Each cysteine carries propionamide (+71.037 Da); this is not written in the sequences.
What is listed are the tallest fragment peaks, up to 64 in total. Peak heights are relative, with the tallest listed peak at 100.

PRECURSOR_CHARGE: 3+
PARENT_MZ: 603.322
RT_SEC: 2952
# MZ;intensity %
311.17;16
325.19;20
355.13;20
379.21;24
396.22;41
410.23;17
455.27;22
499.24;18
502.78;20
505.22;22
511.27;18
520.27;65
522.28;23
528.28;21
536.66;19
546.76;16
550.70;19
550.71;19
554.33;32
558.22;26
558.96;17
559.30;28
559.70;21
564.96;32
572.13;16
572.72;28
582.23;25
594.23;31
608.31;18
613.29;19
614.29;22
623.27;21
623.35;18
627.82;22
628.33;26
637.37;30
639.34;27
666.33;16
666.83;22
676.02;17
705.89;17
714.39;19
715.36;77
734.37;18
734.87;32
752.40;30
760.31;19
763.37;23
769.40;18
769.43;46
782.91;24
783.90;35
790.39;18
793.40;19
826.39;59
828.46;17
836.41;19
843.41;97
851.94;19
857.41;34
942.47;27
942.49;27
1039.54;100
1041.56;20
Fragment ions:
y_6: 715.36
y_7 +Q: 843.41
y_8 +V: 942.47
y_9 +P: 1039.54
y_9 2+: 520.27
y_11 2+ +TN: 627.82
y_13 2+ +NV: 734.37
y_14 2+ +V: 783.90
b_4: 455.27
b_5 +V: 554.33
b_7 +TN: 769.43
y_7-NH3: 826.39
y_9-H2O 2+: 511.27
b_6-H2O: 637.37
b_7-NH3: 752.40
int. NPV: 311.17
int. PVQ: 325.19
int. PVQC: 499.24
y_11 2+ iso1: 628.33
Proposed peptides:
1) LQVNVTNPVQCSLHGK (99%)
Modifications: only the fixed ones | Chemical formula: C77H130N24O24S | Calculated mass: 1806.9411 Da | Specificity: one end was not made by the enzyme

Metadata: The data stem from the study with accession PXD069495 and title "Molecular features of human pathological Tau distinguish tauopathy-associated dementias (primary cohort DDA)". Organism of origin: Homo sapiens. The sample: material: cerebral cortex; clinical group: Alzheimer disease; extract: sarkosyl-insoluble fraction. Proteolysis was carried out with trypsin. MS/MS acquired on timsTOF Pro.